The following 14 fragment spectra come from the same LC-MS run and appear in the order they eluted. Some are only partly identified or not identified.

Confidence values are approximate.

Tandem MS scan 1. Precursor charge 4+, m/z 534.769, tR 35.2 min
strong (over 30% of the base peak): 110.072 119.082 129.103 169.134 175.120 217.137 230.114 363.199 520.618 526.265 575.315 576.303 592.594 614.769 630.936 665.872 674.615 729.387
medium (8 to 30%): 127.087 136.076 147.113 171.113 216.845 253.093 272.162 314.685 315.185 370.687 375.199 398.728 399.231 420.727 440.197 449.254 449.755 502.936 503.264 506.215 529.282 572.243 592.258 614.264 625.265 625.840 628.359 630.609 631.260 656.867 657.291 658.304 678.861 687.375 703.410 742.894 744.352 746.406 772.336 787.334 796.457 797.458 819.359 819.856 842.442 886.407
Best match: DRDGQSQVVPVDGSHREVR (0.90)
Monoisotopic mass: 2135.0468 Da; Order not shown by the fragments: D1-Q5, S6-Q7, P10-D12, G13-V18
Marked peaks: 576.303 y10++, 110.072 Imm-H, 175.120 y1+, 420.727 y7++, 625.840 y11++, 787.334 b7+, 886.407 b8+, 572.243 b5+

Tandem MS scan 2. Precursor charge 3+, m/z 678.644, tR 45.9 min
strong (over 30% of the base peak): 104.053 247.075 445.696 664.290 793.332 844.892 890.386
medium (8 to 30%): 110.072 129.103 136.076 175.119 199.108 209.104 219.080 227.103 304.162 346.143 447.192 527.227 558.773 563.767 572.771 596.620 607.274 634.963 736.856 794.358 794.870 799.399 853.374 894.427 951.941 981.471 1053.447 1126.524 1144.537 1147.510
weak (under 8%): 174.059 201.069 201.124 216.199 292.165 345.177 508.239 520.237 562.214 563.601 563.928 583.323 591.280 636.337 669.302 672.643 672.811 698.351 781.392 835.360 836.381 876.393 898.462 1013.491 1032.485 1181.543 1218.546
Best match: MDVTDKYKYPEGSSEER (0.99)
Monoisotopic mass: 2032.9048 Da; Order not shown by the fragments: S14-E15
Marked peaks: 890.386 y8+, 445.696 y8++, 247.075 b2+, 664.290 y6+, 844.892 y14++, 104.053 Imm-M, 793.332 y7+, 304.162 y2+, 951.941 y16++, 596.620 y15+++, 527.227 y9++, 136.076 Imm-Y, 1053.447 y9+, 894.427 y15++, 1144.537 b9+, 346.143 b3+, 572.771 b9++, 736.856 y12++, 175.119 y1+, 219.080 a2+, 227.103 internal PE, 853.374 b7+, 981.471 b8+, 634.963 y16+++, 1126.524 b9-H2O+, 563.767 b9-H2O++, 607.274 y5+, 199.108 internal PE-CO, 447.192 b4+, 563.601 y14+++, 672.643 p-H2O+++, 591.280 y10++, 520.237 y4+, 1181.543 y10+, 345.177 internal TDK, 292.165 internal KY, 672.811 y11++, 583.323 internal KYKY, 836.381 y14-NH3++, 835.360 b7-H2O+, 562.214 b5+, 508.239 internal TDKY, 201.124 internal VT

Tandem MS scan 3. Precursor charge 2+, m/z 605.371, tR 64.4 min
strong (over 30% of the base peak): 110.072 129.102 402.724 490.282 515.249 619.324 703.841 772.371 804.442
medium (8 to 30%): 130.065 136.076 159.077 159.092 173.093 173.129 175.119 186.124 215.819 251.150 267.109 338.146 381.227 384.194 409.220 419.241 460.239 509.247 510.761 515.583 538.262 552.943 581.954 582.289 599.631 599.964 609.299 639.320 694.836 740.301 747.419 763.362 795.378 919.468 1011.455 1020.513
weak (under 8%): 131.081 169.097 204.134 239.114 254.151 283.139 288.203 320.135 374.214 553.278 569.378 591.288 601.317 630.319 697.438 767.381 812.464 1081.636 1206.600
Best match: KGLVDQPLALR (0.90)
Monoisotopic mass: 1208.7241 Da; Order not shown by the fragments: L3-V4, P7-A9
Marked peaks: 175.119 y1+, 186.124 b2+, 288.203 y2+, 1081.636 y10+, 812.464 y7+, 169.097 b2-NH3+, 697.438 y6+, 569.378 y5+

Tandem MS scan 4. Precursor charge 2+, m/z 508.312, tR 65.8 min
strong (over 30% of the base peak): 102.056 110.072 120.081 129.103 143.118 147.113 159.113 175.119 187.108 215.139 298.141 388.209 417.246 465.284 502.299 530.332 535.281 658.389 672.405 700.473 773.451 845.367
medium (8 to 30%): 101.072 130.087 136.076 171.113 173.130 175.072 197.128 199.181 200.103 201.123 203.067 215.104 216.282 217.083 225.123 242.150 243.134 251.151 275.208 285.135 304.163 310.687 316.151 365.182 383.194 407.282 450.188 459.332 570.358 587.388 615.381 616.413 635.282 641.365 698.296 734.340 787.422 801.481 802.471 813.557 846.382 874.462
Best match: TILGGDKALK (0.50); else TVIDNVVKK (0.20); else something unlisted (0.30)
Different peptides fit this precursor.
Marked peaks (first sequence): 129.103 y1-H2O+, 215.139 b2+, 147.113 y1+, 197.128 b2-H2O+, 130.087 y1-NH3+, 801.481 y8+, 459.332 y4+
Probable co-eluting peptide: ELTGLGNALK/2 at m/z 508.30, with 243.134 b2+, 502.299 y5+, 615.381 y6+, 672.405 y7+, 773.451 y8+

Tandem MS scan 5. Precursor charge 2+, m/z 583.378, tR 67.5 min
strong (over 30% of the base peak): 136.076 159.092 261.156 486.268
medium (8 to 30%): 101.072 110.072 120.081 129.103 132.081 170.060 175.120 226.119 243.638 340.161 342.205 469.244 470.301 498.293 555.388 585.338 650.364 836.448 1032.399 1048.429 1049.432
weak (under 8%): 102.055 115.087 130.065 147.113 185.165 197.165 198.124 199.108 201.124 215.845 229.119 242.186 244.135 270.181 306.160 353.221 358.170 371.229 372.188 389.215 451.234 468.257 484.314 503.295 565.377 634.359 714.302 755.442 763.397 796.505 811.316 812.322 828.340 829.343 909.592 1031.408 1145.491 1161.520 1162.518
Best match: KQLLLANIPR (0.55); else something unlisted (0.45)
Marked peaks: 101.072 Imm-Q, 175.120 y1+, 909.592 y8+, 353.221 b3-NH3+, 796.505 y7+

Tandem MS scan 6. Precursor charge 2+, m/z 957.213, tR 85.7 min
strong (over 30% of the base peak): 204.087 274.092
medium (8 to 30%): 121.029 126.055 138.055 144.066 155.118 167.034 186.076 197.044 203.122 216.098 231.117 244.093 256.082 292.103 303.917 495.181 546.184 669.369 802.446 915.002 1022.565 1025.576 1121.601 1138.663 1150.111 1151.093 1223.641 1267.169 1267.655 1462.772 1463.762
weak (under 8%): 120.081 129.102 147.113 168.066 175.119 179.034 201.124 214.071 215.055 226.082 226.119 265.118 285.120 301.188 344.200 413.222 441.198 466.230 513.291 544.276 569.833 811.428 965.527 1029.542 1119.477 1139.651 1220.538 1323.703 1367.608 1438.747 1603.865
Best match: none found

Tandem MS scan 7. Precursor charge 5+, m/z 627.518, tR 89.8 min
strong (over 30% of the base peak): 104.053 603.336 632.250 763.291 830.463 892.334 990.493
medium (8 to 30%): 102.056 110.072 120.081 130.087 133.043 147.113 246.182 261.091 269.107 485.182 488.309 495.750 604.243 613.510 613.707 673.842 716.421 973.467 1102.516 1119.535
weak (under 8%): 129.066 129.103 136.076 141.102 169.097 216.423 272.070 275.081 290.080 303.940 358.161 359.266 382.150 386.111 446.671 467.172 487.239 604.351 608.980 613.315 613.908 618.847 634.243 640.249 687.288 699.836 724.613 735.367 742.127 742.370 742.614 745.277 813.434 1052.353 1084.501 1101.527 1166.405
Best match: APAVGQFWHVTDLHLDPTYHITDDRTK (0.60); else something unlisted (0.40)
Marked peaks: 147.113 y1+, 120.081 Imm-F, 110.072 Imm-H, 130.087 y1-NH3+, 673.842 y11++, 169.097 b2+, 141.102 a2+, 129.103 y1-H2O+, 735.367 y6+, 608.980 y15+++, 136.076 Imm-Y
Probable co-eluting peptide: HMSEFMEC(cam)NLDELVK/3 at m/z 627.95, with 246.182 y2+, 269.107 b2+, 359.266 y3+, 485.182 b4+, 488.309 y4+, 603.336 y5+, 632.250 b5+, 716.421 y6+, 763.291 b6+, 830.463 y7+, 892.334 b7+, 990.493 y8+, 1119.535 y9+, 1166.405 b9+

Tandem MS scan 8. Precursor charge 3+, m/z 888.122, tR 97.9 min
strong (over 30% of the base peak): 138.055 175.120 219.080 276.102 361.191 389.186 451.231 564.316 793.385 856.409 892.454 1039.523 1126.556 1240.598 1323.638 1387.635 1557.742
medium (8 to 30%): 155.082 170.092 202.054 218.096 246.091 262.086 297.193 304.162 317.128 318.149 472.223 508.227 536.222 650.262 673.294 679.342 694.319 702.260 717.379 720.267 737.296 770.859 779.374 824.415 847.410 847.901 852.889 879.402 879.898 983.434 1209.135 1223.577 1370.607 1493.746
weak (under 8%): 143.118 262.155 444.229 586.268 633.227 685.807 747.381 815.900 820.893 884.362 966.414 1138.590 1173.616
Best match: NMAASTTITVHYLDLSLNPSGEVTK (0.25); else something unlisted (0.75)
Marked peaks: 246.091 b2+, 218.096 a2+, 317.128 b3+, 1209.135 y23++, 717.379 y7+, 1173.616 y22++

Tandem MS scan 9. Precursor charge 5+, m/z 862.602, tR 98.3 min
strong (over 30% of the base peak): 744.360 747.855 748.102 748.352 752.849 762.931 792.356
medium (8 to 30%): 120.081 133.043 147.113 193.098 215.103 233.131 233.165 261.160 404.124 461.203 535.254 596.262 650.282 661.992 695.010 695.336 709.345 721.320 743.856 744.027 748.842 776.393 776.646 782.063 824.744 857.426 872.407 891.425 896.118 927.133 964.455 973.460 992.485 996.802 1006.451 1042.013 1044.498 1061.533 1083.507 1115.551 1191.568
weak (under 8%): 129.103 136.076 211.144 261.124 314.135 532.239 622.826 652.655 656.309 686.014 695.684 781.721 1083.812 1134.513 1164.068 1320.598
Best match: M(ox)IKPFFHSLC(cam)DKYSNVVFLEVDVDDC(cam)QDVAADC(cam)EVK (0.90)
Monoisotopic mass: 4307.9524 Da; Order not shown by the fragments: M1-I2, K3-V16, V21-D22, V23-C26, C33-V35
Marked peaks: 792.356 y7+, 744.360 b18+++ M+1, 721.320 y6+, 1006.451 y9+, 120.081 Imm-F, 1042.013 b17++, 824.744 b20+++, 650.282 y5+, 782.063 b19+++ M+1, 891.425 y8+, 896.118 b22+++, 744.027 b18+++, 695.010 b17+++, 147.113 y1+, 535.254 y4+, 233.131 a2+, 992.485 b16++, 133.043 Imm-C(cam), 404.124 internal DC(cam)Q, 661.992 b16+++, 1115.551 b18++, 261.124 b2+, 1134.513 y10+, 129.103 y1-H2O+, 136.076 Imm-Y, 781.721 b19+++

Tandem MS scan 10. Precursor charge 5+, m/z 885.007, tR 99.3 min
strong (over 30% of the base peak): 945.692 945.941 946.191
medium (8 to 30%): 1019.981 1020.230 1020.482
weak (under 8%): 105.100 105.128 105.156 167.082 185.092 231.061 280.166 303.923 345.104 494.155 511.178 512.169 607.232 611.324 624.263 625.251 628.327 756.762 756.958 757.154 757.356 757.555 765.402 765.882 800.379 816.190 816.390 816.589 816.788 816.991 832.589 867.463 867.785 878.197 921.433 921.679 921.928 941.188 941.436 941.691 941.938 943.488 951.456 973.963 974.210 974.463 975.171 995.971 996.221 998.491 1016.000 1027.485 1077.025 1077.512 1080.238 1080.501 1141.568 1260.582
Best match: DDNPSLPPFERPEAEAMC(cam)TSFKENPTTFMGHYLHEVAR (0.60); else something unlisted (0.40)
Marked peaks: 345.104 b3+, 816.788 y35^5 M+3, 231.061 b2+, 816.589 y35^5 M+2, 624.263 b6-H2O+, 511.178 b5-H2O+, 816.390 y35^5 M+1, 1080.501 y18-NH3++, 625.251 b6-NH3+, 512.169 b5-NH3+, 951.456 y16++, 1260.582 b22++, 816.190 y35^5, 611.324 y5+

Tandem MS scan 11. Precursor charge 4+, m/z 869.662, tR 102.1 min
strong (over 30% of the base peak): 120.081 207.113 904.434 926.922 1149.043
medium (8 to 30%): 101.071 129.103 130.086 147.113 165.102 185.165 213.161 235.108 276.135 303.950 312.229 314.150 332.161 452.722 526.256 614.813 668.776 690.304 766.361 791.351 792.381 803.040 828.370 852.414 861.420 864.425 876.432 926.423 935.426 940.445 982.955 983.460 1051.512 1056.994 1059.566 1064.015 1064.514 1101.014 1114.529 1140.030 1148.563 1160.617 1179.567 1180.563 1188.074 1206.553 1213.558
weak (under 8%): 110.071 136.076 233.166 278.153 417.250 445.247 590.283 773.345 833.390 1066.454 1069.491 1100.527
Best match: unidentified

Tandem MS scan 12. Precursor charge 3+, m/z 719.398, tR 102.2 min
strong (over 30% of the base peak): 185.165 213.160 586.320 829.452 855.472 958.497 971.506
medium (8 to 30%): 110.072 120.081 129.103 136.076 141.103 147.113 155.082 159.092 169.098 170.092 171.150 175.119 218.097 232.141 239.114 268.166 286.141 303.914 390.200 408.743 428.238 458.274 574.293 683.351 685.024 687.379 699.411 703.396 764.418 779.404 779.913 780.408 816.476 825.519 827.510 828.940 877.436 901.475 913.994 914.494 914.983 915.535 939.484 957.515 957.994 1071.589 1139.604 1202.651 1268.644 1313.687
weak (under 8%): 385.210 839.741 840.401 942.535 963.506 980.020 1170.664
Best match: not identified

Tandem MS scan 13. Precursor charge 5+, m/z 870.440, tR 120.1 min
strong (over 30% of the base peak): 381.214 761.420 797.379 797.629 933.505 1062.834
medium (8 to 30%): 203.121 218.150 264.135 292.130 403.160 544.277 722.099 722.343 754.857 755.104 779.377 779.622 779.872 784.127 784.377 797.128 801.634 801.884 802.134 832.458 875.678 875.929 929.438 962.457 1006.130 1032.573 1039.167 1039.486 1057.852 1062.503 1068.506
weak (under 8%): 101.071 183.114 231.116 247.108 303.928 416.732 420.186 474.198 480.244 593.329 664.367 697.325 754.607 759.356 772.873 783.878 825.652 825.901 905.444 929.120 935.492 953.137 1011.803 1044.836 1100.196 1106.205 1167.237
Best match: QYQAAYEQELKDDLKGDLSGHFEHVMVALVTAPALFDAK (0.90)
Monoisotopic mass: 4347.1522 Da; Order not shown by the fragments: Q1-Y2, A4-H21, F22-M26, F36-D37, A38-K39
Marked peaks: 761.420 y7+, 933.505 y9+, 797.379 b21+++, 381.214 y7++, 832.458 y8+, 1068.506 b28+++, 1032.573 y10+, 203.121 internal VM-CO, 264.135 a2+, 292.130 b2+, 544.277 internal PALFD, 218.150 y2+, 403.160 b3-NH3+, 1044.836 b27+++, 474.198 b4-NH3+, 593.329 y5+, 480.244 y4+, 664.367 y6+, 420.186 b3+, 231.116 internal VM, 1011.803 b26+++, 1106.205 b29+++, 101.071 a1+, 416.732 y8++

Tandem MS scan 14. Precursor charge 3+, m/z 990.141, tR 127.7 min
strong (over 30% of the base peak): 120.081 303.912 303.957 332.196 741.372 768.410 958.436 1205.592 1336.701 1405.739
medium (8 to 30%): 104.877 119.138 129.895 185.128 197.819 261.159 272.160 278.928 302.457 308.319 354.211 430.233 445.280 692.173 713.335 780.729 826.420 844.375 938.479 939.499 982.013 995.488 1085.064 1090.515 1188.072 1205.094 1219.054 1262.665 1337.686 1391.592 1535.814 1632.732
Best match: LGTFIM(ox)LFNPWLQADDVFMSNHAER (0.90)
Monoisotopic mass: 2967.4048 Da; Order not shown by the fragments: L1-T3, F4-I5, M6-F8, P10-W11, L12-Q13, A14-D16, V17-F18, S20-R25
Marked peaks: 958.436 y16++, 120.081 Imm-F, 1336.701 b11+, 713.335 y6+, 939.499 b8+, 1391.592 y12+, 1090.515 y9+, 1219.054 y20++, 844.375 y7+, 272.160 b3+, 1632.732 y14+

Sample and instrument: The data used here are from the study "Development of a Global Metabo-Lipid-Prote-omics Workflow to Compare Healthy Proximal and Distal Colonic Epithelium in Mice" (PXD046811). Organism: Mus musculus. The sample: genotype: wild type; health: healthy. The protein sample was treated with trypsin for digestion. Which instrument and fragmentation? Q Exactive HF-X and HCD.